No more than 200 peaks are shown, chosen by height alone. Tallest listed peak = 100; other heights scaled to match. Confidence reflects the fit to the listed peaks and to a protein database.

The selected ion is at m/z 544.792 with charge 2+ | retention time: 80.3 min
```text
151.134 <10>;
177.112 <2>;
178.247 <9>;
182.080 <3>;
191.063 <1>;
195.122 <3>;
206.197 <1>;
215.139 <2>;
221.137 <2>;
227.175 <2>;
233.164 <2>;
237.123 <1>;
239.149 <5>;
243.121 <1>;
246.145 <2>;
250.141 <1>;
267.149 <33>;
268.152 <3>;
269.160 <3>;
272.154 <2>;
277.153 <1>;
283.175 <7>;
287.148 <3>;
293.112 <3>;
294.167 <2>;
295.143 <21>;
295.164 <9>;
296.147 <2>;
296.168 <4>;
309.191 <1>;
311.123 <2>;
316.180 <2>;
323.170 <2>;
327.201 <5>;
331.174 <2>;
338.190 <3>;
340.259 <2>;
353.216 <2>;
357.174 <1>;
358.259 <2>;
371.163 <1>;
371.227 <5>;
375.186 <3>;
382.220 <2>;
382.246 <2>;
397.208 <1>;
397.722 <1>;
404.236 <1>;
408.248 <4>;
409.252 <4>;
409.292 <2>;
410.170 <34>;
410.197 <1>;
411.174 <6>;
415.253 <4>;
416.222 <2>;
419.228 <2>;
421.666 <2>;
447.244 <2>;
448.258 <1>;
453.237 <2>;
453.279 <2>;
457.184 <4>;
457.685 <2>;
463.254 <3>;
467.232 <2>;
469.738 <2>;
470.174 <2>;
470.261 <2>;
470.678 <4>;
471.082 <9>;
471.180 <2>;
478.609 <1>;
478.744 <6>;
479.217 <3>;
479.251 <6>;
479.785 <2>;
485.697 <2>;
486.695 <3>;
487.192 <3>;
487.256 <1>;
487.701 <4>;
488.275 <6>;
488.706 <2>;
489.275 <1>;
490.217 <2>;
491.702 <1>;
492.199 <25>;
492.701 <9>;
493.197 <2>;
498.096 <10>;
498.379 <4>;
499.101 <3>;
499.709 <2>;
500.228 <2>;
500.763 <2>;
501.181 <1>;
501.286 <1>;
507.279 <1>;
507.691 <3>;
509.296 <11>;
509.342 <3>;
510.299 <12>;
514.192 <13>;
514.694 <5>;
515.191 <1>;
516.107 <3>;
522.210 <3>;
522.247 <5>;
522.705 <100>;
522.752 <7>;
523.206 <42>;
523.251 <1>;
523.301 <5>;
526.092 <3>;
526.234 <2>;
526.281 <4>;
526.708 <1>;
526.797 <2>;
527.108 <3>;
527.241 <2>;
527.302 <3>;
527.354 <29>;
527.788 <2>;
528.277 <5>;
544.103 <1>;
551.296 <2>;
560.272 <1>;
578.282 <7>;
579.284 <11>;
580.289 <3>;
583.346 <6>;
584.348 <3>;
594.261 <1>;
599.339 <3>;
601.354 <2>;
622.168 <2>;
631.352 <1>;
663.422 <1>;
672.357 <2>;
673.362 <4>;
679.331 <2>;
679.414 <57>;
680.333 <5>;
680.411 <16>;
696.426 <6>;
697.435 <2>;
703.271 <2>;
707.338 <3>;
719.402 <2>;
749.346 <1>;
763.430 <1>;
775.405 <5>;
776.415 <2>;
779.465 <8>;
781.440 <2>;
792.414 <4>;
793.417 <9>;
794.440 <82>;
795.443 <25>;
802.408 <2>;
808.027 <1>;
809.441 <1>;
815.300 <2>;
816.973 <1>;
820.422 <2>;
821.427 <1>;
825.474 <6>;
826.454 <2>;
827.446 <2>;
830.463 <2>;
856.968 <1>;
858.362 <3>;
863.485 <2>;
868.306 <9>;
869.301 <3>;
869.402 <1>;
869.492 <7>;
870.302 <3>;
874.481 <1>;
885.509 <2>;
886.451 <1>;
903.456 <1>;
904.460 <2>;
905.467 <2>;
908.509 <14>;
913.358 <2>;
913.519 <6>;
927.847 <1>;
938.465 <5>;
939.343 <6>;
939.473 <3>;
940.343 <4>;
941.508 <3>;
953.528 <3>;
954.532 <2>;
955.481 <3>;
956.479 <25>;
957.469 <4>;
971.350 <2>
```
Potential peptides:
1. FFDPSLLHL: 0.99
Monoisotopic mass: 1087.5702 Da
Cleavages seen: 6 of 8
Protein match: GPI-anchor transamidase component PIGS (PIGS, Q96S52)
Taxon: Homo sapiens
Residues whose order the peaks leave open: P4-S5, H8-L9
Explained peaks: a2 at 267.149 | a2 isotope at 268.152 | y2 at 269.160 | b2 at 295.143 | b2 isotope at 296.147 | y3 at 382.246 | y7^2 at 397.722 | b3 at 410.170 | b3 isotope at 411.174 | b5 at 594.261 | y6 at 679.414 | y6 isotope at 680.411 | b6 at 707.338 | y7 at 794.440 | y7 isotope at 795.443 | b7-H2O at 802.408 | b7 at 820.422 | b7 isotope at 821.427 | y8 at 941.508
Apparently also in the isolation window: ALTEYTLYL, charge 2, m/z 543.79; its peaks: y2 at 295.164 | y3 at 408.248 | y4 at 509.296 | b5 at 578.282 | y5 at 672.357 | b6 at 679.331 | b7 at 792.414 | b8 at 955.481

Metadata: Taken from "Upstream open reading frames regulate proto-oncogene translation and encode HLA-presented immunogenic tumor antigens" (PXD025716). The sample was obtained from Homo sapiens. Recorded for this sample: material: CD34-enriched hematopoietic progenitor cells from mobilized blood; clinical group: benign (no hematological malignancy); extract: HLA class I peptides (W6/32 immunoaffinity); method: nano-LC-MS/MS, Orbitrap Fusion Lumos, CID, positive. The analysis was done without digesting the sample with a protease. Fragmentation technique: CID.